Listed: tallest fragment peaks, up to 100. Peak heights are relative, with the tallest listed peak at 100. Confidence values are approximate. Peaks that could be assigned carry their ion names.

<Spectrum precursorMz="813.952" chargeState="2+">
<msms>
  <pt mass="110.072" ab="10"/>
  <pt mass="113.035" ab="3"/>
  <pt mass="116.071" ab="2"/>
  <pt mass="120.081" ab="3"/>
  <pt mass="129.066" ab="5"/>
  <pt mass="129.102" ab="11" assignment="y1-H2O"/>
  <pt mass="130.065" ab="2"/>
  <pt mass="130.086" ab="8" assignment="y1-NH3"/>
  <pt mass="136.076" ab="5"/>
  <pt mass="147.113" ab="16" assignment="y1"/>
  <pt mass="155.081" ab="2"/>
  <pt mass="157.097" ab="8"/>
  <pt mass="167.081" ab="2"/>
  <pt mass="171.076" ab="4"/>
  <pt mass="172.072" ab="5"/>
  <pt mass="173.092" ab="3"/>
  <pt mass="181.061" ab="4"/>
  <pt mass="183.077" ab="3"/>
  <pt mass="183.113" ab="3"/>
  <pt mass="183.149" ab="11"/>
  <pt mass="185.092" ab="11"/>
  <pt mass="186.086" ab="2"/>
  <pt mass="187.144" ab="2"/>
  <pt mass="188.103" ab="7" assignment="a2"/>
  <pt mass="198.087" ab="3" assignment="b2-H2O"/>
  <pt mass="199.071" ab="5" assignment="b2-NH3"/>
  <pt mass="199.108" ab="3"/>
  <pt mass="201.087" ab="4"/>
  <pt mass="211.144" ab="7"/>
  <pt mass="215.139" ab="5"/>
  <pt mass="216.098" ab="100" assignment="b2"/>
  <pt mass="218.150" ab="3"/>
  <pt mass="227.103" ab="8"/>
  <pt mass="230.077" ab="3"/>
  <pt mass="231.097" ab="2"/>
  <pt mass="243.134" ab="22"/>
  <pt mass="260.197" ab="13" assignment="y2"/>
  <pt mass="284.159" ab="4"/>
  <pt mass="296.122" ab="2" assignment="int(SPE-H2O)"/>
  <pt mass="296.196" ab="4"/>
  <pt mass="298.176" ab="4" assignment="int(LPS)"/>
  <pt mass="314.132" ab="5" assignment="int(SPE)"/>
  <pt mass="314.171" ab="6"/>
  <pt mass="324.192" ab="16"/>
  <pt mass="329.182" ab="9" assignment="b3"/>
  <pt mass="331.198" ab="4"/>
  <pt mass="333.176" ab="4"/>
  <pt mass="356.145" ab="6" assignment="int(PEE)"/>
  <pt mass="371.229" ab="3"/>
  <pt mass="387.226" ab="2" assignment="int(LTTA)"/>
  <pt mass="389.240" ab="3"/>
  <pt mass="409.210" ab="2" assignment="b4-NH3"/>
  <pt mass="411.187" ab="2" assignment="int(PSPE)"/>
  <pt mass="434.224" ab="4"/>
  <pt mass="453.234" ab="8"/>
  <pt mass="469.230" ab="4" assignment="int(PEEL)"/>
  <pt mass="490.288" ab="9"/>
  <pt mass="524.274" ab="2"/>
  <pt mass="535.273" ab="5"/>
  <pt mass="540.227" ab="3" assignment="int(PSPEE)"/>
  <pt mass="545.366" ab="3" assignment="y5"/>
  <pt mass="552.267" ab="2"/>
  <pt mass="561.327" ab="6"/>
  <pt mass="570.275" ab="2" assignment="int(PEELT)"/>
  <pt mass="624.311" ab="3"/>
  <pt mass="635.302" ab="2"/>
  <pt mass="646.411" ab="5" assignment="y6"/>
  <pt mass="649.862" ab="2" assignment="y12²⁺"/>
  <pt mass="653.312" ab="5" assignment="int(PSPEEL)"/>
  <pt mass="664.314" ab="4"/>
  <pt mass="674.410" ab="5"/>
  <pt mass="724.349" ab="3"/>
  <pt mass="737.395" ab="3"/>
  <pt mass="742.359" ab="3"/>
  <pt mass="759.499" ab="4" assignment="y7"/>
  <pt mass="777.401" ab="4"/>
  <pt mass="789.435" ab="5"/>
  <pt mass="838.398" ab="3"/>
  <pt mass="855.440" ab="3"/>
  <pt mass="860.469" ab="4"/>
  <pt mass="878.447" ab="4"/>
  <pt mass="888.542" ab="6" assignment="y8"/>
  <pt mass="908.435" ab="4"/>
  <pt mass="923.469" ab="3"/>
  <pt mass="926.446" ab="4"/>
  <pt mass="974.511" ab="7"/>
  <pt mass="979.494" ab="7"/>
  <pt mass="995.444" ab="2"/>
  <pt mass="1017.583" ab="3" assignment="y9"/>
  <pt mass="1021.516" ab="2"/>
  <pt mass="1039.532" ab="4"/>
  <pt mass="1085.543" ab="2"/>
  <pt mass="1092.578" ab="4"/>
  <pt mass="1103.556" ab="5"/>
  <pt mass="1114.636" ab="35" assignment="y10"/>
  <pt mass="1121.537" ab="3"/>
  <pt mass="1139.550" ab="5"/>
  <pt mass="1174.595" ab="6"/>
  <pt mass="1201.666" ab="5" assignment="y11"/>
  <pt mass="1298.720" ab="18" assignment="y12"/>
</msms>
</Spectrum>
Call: TNLPSPEELTTAIIK
Confidence: 0.99
Theoretical neutral mass: 1625.8876 Da
Backbone bonds with an ion: 11 of 14

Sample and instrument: The study covers Spodoptera frugiperda and Trichoplusia ni. Proteolytic enzyme: trypsin. Fragment m/z values are singly charged equivalents where a charge could be assigned, and as recorded otherwise.